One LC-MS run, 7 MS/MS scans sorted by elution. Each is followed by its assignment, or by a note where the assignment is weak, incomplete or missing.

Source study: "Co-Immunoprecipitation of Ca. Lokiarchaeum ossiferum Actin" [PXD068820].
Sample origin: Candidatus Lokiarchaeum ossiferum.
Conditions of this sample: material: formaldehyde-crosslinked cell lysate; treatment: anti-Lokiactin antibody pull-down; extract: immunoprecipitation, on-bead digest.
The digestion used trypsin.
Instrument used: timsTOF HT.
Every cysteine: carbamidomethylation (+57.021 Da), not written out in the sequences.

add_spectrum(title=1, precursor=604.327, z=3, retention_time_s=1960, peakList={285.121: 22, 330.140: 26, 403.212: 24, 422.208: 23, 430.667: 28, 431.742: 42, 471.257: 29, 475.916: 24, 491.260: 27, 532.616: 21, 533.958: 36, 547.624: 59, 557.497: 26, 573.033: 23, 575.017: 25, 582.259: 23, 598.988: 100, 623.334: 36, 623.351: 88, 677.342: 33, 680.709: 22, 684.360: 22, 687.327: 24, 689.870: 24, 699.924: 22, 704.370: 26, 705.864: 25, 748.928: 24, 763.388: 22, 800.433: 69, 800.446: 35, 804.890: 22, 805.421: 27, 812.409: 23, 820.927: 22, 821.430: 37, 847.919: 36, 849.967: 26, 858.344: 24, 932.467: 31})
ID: NRLSWFQQKPGQPPK
Chance of being right: 45%
Alternative assignments: anything else (55%)
What each peak is: 623.351 is y6; 431.742 is y8-NH3++; 932.467 is b7; 705.864 is y12-NH3++

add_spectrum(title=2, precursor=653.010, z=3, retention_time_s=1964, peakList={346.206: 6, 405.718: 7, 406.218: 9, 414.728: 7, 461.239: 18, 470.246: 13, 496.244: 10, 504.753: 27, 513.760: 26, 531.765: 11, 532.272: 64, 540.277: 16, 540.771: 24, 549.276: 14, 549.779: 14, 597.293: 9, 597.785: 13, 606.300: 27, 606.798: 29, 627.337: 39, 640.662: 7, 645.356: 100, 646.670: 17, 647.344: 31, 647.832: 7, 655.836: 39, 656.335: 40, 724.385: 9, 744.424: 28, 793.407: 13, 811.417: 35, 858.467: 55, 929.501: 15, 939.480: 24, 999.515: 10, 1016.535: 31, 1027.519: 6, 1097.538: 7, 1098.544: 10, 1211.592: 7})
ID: none found

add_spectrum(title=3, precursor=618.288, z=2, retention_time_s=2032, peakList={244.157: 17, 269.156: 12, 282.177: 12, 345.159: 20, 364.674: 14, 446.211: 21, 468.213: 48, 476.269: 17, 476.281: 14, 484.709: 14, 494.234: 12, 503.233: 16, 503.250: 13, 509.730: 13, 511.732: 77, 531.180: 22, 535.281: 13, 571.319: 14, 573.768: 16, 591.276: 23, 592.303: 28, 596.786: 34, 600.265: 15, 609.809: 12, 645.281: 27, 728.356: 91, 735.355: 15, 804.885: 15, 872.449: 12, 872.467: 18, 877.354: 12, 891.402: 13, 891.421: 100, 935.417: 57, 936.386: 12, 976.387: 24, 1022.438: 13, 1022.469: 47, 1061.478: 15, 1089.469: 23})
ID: [Carbamyl]-GIMYHDDTIK
Chance of being right: 80%
Alternative assignments: anything else (20%)
What each peak is: 891.421 is y7; 728.356 is y6; 511.732 is y8++; 1022.469 is y8; 645.281 is b5; 976.387 is b8; 1089.469 is b9; 531.180 is internal-YHDD; 446.211 is y7++; 345.159 is b3; 476.269 is y4; 1061.478 is a9

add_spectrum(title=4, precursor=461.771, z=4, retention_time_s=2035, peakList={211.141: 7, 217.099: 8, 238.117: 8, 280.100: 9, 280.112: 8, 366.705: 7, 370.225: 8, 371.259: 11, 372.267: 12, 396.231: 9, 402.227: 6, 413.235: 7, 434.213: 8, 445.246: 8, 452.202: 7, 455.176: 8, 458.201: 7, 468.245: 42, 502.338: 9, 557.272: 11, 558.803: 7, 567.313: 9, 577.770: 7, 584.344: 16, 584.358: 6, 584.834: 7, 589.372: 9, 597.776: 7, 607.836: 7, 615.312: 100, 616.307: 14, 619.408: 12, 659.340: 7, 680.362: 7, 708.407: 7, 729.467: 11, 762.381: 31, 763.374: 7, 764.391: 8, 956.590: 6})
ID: PLTTIHQPLNVQNIKK
Chance of being right: 45%
Alternative assignments: anything else (55%)
What each peak is: 371.259 is y3-NH3; 729.467 is y6; 396.231 is b7++; 502.338 is y4; 607.836 is b11++; 413.235 is b4; 211.141 is b2; 956.590 is y8

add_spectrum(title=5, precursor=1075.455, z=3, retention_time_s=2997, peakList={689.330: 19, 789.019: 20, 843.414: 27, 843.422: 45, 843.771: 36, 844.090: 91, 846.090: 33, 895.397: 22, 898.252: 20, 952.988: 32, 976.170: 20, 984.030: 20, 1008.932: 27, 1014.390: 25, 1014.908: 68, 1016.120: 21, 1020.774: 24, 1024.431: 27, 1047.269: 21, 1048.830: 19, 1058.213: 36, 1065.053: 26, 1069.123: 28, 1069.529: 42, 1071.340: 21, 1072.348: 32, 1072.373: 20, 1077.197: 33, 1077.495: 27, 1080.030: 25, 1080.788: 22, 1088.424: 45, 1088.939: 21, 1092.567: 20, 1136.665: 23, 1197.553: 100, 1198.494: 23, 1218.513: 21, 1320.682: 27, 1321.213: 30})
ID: none found

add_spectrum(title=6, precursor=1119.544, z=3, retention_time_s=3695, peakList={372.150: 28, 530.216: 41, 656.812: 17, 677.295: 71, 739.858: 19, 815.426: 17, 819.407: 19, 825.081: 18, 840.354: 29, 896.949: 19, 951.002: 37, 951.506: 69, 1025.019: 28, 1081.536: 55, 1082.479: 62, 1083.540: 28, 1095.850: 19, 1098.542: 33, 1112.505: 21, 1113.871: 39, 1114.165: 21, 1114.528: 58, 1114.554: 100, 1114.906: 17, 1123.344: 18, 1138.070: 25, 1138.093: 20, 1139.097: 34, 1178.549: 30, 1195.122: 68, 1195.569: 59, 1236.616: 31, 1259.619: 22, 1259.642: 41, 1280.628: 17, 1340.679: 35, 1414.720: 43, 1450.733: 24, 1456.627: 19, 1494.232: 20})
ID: DQQSAFYEILNM[Oxidation]PNLNEEQR[Methyl]NGFIQSLK
Chance of being right: 10%
Alternative assignments: DQQSAFYEILNM[Oxidation]PNLNEE[Methyl]QRNGFIQSLK (10%); DQQSAFYEILNM[Oxidation]PNLNE[Methyl]EQRNGFIQSLK (10%); anything else (70%)
What each peak is for the leading candidate: 677.295 is b6; 951.506 is y16++ isotope; 1082.479 is b9; 1195.569 is b10; 1081.536 is y18++; 530.216 is b5; 1113.871 is prec-NH3+++; 951.002 is y16++; 1340.679 is y22++; 1178.549 is b10-NH3; 840.354 is b7; 372.150 is b3; 1138.070 is y19++; 1456.627 is b12

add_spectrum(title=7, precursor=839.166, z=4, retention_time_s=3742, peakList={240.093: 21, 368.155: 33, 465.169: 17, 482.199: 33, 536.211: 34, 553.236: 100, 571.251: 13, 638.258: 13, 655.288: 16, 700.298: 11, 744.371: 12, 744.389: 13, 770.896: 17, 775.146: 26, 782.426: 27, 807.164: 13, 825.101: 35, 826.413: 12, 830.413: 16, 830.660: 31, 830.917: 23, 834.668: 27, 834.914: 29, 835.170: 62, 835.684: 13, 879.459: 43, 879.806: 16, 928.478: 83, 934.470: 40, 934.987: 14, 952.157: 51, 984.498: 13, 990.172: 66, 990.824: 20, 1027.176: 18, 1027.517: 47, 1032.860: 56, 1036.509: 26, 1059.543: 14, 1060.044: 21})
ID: EQQNAFYEILHLPNLNEEQHNGFIQSLK
Chance of being right: 40%
Alternative assignments: anything else (60%)
What each peak is: 553.236 is b5-H2O; 928.478 is y23+++; 990.172 is y25+++; 835.170 is prec-NH3++++ isotope; 1032.860 is y26+++; 952.157 is y24+++; 879.459 is y22+++; 934.470 is y16++; 825.101 is y21+++; 482.199 is b4-H2O; 368.155 is b3-H2O; 834.914 is prec-NH3++++; 834.668 is prec-H2O++++; 1060.044 is y18++ isotope; 1059.543 is y18++; 744.389 is y19+++; 571.251 is b5